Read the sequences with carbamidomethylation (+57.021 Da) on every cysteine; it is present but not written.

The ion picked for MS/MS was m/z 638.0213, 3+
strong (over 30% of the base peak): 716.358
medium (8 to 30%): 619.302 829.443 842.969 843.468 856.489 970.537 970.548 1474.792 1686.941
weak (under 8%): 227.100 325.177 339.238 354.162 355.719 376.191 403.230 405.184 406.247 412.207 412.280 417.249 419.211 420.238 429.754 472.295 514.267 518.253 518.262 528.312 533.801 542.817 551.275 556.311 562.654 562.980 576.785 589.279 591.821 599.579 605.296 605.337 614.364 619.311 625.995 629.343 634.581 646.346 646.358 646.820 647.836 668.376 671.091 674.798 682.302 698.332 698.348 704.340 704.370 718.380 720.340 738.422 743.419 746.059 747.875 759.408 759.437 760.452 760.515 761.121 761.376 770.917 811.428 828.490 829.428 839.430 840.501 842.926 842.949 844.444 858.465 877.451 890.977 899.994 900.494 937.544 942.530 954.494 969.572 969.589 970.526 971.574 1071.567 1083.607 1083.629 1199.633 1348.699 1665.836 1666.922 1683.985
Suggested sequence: INPIKFQEILPTDIDR
Match confidence: 0.99
Modified residues: none
Monoisotopic mass: 1911.0466 Da
Measured neutral mass: 1911.042 Da
Residues the ladder does not order: P3-I4, K5-F6, I14-R16
Ions assigned: internal PIK 339.238, y3 403.230, y4 518.253, internal FQEI 518.262, b9-NH3 2+ 533.801, internal PIKFQ 614.364, y5 619.302, y6-H2O 698.348, y6 716.358, y7-H2O 811.428, y7 829.443, y14 2+ 842.969, y14 2+ M+1 843.468, y15-H2O 2+ 890.977, y15 2+ 899.994, y15 2+ M+1 900.494, y8 942.530, b8 970.537, y9 1071.567, b9 1083.629, y10 1199.633, y12 1474.792, y14-H2O 1666.922

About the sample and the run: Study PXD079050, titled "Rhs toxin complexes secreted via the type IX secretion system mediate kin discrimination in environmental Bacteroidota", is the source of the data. The sample under study is from Chryseobacterium nematophagum. Conditions of this sample: material: culture supernatant (secreted proteins); time: overnight culture; extract: TCA precipitation. The peptides come from proteins digested with trypsin. Instrument for these spectra: timsTOF HT.